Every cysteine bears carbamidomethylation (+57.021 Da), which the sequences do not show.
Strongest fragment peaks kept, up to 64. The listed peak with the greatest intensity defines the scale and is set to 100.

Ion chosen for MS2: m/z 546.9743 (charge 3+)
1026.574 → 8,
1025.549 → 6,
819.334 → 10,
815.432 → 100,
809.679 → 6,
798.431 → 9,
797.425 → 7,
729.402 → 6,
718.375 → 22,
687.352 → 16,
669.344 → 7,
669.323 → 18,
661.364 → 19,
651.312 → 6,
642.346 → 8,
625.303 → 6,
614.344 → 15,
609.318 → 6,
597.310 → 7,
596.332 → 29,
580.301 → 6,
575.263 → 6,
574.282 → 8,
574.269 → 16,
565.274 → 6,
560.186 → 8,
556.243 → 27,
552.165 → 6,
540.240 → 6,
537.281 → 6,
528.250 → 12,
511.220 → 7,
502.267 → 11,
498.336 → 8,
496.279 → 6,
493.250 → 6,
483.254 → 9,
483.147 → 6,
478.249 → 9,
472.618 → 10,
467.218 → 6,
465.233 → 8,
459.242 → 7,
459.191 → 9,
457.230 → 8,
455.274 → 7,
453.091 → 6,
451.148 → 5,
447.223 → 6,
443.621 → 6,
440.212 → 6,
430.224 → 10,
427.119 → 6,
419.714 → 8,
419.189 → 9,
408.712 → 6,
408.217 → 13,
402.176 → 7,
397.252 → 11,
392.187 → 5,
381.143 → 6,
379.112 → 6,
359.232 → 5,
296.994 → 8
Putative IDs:
1. IALTNTPIPGTYHLK	probable
Elemental formula: C76H123N19O21
Monoisotopic mass: 1637.9141 Da
Mass error: -7.9 ppm
Backbone bonds with an ion: 5 of 14
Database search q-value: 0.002
Explained peaks:
mz,ion
815.432,y7
596.332,b6-H2O
556.243,int. PGTYH
718.375,y6
661.364,y5
614.344,b6
408.217,y7^2
397.252,y3
430.224,int. LTNT
459.191,int. GTYH
419.189,int. PGTY
402.176,int. TYH
797.425,y7-H2O
597.310,b6-NH3
496.279,b5-NH3
1025.549,y9

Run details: Conditions of this sample: organism: Macaca fascicularis; material: sperm. Proteins were subjected to digestion with trypsin. Instrument = timsTOF Pro.